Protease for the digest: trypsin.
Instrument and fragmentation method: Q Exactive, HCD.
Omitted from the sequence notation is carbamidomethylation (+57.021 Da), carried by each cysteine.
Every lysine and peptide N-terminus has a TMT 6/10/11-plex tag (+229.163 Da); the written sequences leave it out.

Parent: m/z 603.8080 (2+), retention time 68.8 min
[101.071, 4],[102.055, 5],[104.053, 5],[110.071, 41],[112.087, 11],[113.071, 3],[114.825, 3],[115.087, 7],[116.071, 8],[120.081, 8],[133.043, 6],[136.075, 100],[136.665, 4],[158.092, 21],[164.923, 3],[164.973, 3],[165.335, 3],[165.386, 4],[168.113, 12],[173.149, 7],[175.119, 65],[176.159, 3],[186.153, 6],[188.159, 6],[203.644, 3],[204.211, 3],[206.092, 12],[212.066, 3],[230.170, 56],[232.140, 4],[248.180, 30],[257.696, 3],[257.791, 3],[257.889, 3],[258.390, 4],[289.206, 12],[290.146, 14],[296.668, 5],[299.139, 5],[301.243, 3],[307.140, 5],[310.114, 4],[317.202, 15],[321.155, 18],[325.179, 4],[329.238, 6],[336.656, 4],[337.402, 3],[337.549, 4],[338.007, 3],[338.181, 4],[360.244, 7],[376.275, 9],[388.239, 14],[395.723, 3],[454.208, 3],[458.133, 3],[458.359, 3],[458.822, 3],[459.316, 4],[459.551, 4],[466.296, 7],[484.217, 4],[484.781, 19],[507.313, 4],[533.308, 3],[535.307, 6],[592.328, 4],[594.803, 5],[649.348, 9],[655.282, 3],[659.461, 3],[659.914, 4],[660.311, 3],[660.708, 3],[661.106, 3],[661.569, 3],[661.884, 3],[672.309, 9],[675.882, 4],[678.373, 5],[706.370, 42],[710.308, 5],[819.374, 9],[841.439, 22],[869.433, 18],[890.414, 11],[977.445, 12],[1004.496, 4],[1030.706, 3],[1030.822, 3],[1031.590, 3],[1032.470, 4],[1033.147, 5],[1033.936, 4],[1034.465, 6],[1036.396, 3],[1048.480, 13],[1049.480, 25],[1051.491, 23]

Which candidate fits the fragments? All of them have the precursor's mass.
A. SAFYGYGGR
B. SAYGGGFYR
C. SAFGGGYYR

The answer is C. Matched ions (b and y): 9 for A, 7 for B and 13 for C.

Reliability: 99%
Fragment annotation: y1 175.12, y2 338.18, y6 672.31, y6^2+ 336.66, y7 819.37, y8 890.41, b1 317.20, b2 388.24, b3 535.31, b4 592.33, b5 649.35, b6 706.37, b7 869.43, y1-NH3 158.09, y2-NH3 321.16, y3-NH3 484.22, y6-NH3 655.28, a1 289.21, a2 360.24, a3 507.31, a6 678.37, a7 841.44, precursor-H2O^2+ 594.80, immonium R-NH3 112.09, immonium F 120.08, immonium Y 136.08, tag ion 230.17